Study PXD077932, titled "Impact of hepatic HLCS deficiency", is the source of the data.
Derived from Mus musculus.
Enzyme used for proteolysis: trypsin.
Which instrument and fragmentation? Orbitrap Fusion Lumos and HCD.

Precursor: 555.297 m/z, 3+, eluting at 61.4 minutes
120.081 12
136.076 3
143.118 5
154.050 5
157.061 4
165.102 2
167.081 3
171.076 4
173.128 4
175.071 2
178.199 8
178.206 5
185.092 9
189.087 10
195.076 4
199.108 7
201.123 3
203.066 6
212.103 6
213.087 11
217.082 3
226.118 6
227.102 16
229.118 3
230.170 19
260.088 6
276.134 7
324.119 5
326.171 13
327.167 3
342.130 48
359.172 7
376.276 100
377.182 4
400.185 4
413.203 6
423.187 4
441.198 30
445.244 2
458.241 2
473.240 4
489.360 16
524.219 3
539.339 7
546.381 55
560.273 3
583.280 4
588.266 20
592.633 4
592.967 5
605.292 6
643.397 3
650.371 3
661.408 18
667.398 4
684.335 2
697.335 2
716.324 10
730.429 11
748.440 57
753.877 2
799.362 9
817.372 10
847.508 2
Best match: DPEVFQTVSDGLK[TMT6plex]
Probability correct: 0.99
Could also be: none close
Modified residues: a TMT 6/10/11-plex tag on K13 | Molecular formula: C71[13C]4H119N16[15N]O25 | Calculated mass: 1662.8668 Da | From protein: EH domain-containing protein 3 (Ehd3, Q9QXY6) | Position in protein: 14-26 | Precursor neutral mass: 1662.869 Da | Order not shown by the fragments: D1-P2
Ion assignments: y1 = 376.276 | y2 = 489.360 | y3 = 546.381 | y4 = 661.408 | y5 = 748.440 | y6 = 847.508 | b2 = 213.087 | b3 = 342.130 | b4 = 441.198 | b5 = 588.266 | b6 = 716.324 | b7 = 817.372 | y4-H2O = 643.397 | y5-H2O = 730.429 | b2-H2O = 195.076 | b3-H2O = 324.119 | b4-H2O = 423.187 | b7-H2O = 799.362 | a2 = 185.092 | a4 = 413.203 | a5 = 560.273 | internal-TV-CO = 173.128 | internal-SD-CO = 175.071 | internal-PE-CO = 199.108 | internal-TV = 201.123 | internal-SD = 203.066 | internal-PE = 227.102 | internal-EV = 229.118 | internal-SDG = 260.088 | internal-FQ = 276.134 | internal-PEV = 326.171 | internal-FQT-H2O = 359.172 | internal-FQT = 377.182 | internal-PEVF = 473.240 | imm F = 120.081 | whole tag = 230.170